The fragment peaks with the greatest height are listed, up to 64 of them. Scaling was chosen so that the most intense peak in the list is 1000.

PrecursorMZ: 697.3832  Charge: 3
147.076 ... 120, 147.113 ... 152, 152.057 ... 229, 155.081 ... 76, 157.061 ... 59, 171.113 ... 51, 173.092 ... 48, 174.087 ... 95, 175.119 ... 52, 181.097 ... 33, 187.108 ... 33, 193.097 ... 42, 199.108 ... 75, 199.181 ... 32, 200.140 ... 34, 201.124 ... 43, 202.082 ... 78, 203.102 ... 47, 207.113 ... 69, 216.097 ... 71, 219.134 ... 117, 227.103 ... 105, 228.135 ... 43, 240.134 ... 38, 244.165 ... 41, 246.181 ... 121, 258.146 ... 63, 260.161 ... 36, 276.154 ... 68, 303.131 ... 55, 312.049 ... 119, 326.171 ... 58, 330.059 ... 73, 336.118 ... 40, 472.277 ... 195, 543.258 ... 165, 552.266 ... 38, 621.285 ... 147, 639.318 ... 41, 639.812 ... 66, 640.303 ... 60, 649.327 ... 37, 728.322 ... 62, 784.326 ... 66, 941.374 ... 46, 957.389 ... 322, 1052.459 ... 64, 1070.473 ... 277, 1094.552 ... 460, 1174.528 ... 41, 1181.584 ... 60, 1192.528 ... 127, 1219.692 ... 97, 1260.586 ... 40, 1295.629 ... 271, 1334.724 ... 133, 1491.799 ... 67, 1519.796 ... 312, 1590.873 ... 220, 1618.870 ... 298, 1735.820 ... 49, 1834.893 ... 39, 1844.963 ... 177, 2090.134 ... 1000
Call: [+57.0215]-RPLRPQVVTDDGQVPEVK
Match confidence: 0.35
Runners-up: none in contention
Peaks accounted for: 147.113 (y1), 246.181 (y2), 326.171 (internal VPE), 472.277 (y4), 1219.692 (b10), 1334.724 (b11), 1491.799 (a13), 1519.796 (b13), 1590.873 (a14), 1618.870 (b14), 1844.963 (b16), 2090.134 (prec)

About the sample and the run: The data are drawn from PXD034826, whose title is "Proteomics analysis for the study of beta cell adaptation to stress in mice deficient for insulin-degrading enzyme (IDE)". The biological material was derived from Mus musculus. The sample: strain: NOD; material: pancreatic islets. Digestion of the proteins employed trypsin. What were the spectra measured on? timsTOF. Fragment m/z values are singly charged equivalents where a charge could be assigned, and as recorded otherwise.